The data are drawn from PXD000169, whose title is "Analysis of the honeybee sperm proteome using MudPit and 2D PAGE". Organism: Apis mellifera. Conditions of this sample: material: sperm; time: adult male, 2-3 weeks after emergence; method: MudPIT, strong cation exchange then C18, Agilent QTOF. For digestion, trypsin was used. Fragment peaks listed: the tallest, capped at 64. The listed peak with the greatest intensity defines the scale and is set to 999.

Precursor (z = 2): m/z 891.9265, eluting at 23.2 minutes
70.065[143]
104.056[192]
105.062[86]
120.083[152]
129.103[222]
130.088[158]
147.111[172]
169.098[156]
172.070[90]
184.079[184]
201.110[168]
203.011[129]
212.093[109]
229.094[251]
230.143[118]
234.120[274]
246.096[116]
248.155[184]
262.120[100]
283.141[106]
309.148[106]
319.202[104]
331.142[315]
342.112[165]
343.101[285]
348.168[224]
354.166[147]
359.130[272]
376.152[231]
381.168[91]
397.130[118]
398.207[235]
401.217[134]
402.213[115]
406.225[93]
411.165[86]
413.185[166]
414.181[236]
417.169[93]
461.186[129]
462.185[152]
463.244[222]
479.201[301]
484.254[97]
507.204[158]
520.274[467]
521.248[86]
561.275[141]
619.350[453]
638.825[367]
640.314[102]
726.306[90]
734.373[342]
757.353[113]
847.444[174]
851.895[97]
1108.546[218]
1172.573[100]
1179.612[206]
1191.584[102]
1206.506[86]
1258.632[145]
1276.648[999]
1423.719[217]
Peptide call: MNGGFPANFLDVGGSATK 99%
Modifications: none | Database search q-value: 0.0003 | Source protein: Succinate--CoA ligase [ADP-forming] subunit beta, mitochondrial (LOC551958, A0A7M7R874) | Residues: 319-336 | Order taken from the database: M1-N2, N8-F9
What each peak is: 70.065 P immonium, 104.056 a1, 120.083 F immonium, 129.103 y1-H2O, 130.088 y1-NH3, 147.111 y1, 169.098 PA internal, 172.070 NG internal, 229.094 NGG internal, 230.143 y2-H2O, 234.120 NF-CO internal, 246.096 b2, 248.155 y2, 262.120 NF internal, 283.141 PAN internal, 319.202 y3, 342.112 b4-H2O, 343.101 b4-NH3, 406.225 y4, 463.244 y5, 479.201 a5, 507.204 b5, 520.274 y6, 619.350 y7, 638.825 y13++, 734.373 y8, 847.444 y9, 1108.546 y11, 1179.612 y12, 1258.632 y13-H2O, 1276.648 y13, 1423.719 y14